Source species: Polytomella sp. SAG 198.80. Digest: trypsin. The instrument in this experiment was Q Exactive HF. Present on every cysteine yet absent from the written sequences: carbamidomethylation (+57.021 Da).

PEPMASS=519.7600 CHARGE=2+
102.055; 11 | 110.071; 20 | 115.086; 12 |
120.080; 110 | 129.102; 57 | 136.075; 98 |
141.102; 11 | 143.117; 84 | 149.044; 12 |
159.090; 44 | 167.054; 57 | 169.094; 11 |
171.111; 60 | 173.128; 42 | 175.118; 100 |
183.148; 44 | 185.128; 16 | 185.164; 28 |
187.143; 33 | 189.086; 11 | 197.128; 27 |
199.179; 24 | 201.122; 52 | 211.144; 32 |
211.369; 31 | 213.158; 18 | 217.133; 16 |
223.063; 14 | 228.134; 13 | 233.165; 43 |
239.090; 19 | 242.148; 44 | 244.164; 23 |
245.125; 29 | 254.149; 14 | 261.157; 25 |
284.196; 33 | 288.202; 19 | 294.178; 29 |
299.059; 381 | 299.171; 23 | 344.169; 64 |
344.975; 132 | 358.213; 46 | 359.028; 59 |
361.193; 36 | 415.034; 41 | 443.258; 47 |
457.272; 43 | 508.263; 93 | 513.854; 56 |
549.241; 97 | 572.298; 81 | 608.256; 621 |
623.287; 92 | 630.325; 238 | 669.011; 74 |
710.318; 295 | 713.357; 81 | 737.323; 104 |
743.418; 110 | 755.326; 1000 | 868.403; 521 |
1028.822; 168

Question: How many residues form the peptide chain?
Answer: Peptide length = 8 residues.

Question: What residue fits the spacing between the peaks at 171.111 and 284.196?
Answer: Taking the difference yields 113.085, in agreement with leucine or isoleucine (L/I), residue mass 113.084.

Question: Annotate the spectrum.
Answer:
- 120.080: Imm-F
- 143.117: a(2)+
- 159.090: Imm-W
- 171.111: b(2)+
- 175.118: y(1)+
- 233.165: LF-CO internal
- 261.157: LF internal
- 284.196: b(3)+
- 344.169: y(2)-NH3+
- 361.193: y(2)+
- 608.256: y(4)+
- 737.323: y(5)-H2O+
- 755.326: y(5)+
- 868.403: y(6)+

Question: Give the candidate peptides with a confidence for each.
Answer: GLLFSCWR
Reliability: 99%

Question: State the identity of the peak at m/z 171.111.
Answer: The peak at m/z 171.111 is the ion b(2)+, which here means the first 2 residues (GL), charge 1+.

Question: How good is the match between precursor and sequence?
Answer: The error is -6.0 ppm relative to the theoretical m/z of 519.7631.

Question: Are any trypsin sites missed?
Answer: It has none.

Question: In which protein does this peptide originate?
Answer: C-CAP/cofactor C-like domain-containing protein (PPAR00522_LOCUS9913, A0A7S0UW29, Polytomella parva), residues 122 to 129.